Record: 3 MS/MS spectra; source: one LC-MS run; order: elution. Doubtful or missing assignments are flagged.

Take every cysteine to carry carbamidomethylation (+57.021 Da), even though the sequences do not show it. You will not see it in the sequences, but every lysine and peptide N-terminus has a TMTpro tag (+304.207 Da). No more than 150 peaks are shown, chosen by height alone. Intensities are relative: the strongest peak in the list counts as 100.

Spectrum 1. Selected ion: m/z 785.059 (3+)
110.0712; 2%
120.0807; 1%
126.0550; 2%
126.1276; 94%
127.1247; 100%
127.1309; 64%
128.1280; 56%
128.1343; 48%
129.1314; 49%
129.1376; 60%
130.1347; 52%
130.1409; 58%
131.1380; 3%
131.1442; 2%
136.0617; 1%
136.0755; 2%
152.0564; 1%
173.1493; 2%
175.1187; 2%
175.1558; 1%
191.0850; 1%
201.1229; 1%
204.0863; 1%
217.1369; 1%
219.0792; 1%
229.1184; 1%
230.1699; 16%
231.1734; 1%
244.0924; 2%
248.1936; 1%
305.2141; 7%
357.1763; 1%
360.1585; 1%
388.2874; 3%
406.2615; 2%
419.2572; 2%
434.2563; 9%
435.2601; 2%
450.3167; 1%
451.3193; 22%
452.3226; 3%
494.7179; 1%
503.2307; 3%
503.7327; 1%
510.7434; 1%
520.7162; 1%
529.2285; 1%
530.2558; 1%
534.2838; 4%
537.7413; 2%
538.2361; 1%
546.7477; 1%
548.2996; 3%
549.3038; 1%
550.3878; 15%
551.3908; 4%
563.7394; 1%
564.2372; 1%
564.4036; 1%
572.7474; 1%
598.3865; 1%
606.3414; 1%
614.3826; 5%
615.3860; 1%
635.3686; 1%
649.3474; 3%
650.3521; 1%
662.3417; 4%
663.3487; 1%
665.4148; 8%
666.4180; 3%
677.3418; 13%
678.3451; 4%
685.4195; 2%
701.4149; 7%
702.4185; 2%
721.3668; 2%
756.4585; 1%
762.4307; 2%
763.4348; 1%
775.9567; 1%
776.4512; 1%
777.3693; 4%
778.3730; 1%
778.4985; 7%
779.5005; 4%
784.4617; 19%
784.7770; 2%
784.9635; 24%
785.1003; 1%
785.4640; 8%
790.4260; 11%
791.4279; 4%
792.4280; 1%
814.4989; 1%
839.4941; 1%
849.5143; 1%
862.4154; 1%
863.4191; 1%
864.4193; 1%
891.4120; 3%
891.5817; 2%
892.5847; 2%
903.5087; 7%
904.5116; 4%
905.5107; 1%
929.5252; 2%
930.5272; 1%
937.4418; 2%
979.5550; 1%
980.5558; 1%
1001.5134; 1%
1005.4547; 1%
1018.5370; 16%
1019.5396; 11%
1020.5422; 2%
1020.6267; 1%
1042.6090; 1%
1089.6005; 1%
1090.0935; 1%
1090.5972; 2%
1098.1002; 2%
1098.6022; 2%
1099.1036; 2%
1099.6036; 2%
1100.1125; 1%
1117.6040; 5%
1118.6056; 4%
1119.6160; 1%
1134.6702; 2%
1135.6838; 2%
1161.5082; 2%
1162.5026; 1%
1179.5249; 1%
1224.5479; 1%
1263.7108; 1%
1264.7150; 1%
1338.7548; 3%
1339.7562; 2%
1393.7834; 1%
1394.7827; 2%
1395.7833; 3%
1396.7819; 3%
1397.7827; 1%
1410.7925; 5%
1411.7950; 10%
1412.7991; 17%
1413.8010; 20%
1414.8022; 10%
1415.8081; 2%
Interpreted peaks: 126.1276 (tag reporter), 127.1247 (tag reporter), 127.1309 (tag reporter), 128.1280 (tag reporter), 128.1343 (tag reporter), 129.1314 (tag reporter), 129.1376 (tag reporter), 130.1347 (tag reporter), 130.1409 (tag reporter), 131.1380 (tag reporter), 131.1442 (tag reporter), 136.0755 (imm Y), 305.2141 (tag ion), 419.2572 (b1), 451.3193 (y1), 452.3226 (y1 M+1), 534.2838 (b2), 614.3826 (y2), 615.3860 (y2 M+1), 662.3417 (b3), 663.3487 (b3 M+1), 701.4149 (y3), 702.4185 (y3 M+1), 777.3693 (b4), 778.3730 (b4 M+1), 814.4989 (y4), 863.4191 (a5), 864.4193 (a5 M+1), 891.4120 (b5), 929.5252 (y5), 930.5272 (y5 M+1), 1005.4547 (b6), 1042.6090 (y6), 1161.5082 (b8-H2O), 1162.5026 (b8-H2O M+1), 1179.5249 (b8)
Candidates:
#1 NDQDNNSSMIDISYK at M+1, secure, 99%
Theoretical neutral mass: 2351.1560 Da
Bonds covered: 13 of 14
Source protein: Intermembrane lipid transfer protein VPS13C (VPS13C, Q709C8)
Location: 2019-2033
Measured neutral mass: 2352.155 Da (M+1 peak)

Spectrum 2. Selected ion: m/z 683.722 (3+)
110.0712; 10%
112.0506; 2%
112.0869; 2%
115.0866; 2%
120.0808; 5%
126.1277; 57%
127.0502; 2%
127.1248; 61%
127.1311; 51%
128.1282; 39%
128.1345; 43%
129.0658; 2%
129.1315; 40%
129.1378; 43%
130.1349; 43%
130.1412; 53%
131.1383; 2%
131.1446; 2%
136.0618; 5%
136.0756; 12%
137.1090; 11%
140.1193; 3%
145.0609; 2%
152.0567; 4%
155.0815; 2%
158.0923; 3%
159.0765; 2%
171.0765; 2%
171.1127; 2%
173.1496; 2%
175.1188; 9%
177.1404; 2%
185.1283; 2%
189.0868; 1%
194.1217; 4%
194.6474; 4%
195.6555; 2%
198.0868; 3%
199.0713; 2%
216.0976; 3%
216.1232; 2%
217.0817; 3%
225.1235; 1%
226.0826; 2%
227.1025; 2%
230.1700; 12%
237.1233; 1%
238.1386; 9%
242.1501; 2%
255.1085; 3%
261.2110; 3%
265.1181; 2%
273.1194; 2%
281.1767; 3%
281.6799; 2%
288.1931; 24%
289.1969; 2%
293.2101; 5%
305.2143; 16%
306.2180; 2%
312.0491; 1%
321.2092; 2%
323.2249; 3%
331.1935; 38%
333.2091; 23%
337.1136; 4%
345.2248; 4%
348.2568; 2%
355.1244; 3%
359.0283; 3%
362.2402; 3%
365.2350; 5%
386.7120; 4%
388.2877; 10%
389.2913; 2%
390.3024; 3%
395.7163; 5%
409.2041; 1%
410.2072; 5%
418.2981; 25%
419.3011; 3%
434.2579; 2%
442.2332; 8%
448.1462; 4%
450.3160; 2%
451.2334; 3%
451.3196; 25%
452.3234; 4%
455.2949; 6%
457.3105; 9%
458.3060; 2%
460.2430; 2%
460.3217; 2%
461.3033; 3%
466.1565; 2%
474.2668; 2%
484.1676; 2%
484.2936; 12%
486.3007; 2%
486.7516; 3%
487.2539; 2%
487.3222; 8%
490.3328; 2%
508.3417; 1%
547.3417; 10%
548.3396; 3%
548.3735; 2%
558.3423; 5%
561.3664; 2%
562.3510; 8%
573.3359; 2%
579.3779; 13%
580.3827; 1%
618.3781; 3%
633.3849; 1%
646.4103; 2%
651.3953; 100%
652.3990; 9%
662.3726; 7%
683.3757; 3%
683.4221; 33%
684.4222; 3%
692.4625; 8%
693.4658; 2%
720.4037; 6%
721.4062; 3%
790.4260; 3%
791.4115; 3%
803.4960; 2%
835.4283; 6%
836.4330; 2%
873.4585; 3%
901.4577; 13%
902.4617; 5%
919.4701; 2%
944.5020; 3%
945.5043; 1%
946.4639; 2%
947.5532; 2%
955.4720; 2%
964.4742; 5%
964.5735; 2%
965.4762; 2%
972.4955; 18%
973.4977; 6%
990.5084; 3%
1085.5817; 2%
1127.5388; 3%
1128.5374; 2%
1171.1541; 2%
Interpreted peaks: -
Candidates: no reliable match
Measured neutral mass: 2048.144 Da

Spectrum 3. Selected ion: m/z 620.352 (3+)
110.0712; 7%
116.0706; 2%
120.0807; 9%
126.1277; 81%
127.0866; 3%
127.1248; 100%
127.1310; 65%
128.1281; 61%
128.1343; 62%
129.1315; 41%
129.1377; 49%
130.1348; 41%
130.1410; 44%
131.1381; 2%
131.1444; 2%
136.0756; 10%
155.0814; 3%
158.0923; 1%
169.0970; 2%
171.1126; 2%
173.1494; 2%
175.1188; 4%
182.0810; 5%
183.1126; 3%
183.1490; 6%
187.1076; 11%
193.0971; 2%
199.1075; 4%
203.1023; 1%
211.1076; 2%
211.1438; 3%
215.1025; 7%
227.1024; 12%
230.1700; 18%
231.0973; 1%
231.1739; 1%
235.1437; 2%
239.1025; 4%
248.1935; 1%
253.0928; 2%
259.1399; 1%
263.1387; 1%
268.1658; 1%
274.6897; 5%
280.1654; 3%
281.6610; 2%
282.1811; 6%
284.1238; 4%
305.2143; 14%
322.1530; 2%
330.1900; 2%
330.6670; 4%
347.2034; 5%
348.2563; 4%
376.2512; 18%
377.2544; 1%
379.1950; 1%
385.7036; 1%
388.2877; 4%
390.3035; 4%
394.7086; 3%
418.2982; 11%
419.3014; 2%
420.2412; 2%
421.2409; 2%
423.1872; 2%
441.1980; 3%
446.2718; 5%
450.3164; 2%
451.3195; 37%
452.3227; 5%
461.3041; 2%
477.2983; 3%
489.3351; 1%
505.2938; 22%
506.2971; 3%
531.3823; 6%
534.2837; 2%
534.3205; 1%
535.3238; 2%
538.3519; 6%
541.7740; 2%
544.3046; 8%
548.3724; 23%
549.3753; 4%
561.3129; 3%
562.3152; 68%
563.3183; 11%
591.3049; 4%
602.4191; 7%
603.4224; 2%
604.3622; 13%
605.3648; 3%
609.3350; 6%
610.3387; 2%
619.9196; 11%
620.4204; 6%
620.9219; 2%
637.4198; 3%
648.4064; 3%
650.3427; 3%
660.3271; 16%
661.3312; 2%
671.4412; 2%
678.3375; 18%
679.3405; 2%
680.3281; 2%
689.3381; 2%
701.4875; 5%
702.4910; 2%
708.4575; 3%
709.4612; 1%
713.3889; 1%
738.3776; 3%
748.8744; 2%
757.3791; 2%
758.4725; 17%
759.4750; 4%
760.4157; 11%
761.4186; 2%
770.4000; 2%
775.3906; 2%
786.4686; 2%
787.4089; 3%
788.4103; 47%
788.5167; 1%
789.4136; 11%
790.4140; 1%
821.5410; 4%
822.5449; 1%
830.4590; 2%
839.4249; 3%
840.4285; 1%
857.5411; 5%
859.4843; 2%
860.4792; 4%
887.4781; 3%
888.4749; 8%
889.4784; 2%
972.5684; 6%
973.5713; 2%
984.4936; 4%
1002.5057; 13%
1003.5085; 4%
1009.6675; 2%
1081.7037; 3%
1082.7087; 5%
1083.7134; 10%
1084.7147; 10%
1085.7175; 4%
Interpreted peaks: 126.1277 (tag reporter), 127.0866 (int. GP-CO), 127.1248 (tag reporter), 127.1310 (tag reporter), 128.1281 (tag reporter), 128.1343 (tag reporter), 129.1315 (tag reporter), 129.1377 (tag reporter), 130.1348 (tag reporter), 130.1410 (tag reporter), 131.1381 (tag reporter), 131.1444 (tag reporter), 155.0814 (int. GP), 183.1126 (int. N(-nh3)L-CO), 183.1490 (int. LP-CO), 187.1076 (int. VD-CO), 199.1075 (int. PE-CO), 211.1076 (int. N(-nh3)L), 211.1438 (int. LP), 215.1025 (int. VD), 227.1024 (int. PE), 274.6897 (y2(2+)), 284.1238 (int. EGP), 305.2143 (tag ion), 348.2563 (a1), 376.2512 (b1), 377.2544 (b1 M+1), 441.1980 (int. PEVD), 451.3195 (y1), 452.3227 (y1 M+1), 477.2983 (a2), 505.2938 (b2), 506.2971 (b2 M+1), 534.3205 (a3), 544.3046 (b3-H2O), 548.3724 (y2), 549.3753 (y2 M+1), 562.3152 (b3), 563.3183 (b3 M+1), 758.4725 (y4), 759.4750 (y4 M+1), 760.4157 (a5), 761.4186 (a5 M+1), 770.4000 (b5-H2O), 788.4103 (b5), 789.4136 (b5 M+1), 790.4140 (b5 M+2), 857.5411 (y5), 859.4843 (a6), 887.4781 (b6), 972.5684 (y6), 973.5713 (y6 M+1), 984.4936 (b7-H2O), 1002.5057 (b7), 1003.5085 (b7 M+1)
Candidates:
#1 AEGPEVDVN(-nh3)LPK, favoured, 75%
Measured neutral mass: 1858.034 Da

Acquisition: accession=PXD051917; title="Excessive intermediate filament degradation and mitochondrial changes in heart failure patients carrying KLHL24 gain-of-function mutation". Taxon: Homo sapiens. Proteolysis was carried out with trypsin. Fragment spectra were generated by HCD and measured on Orbitrap Exploris 480.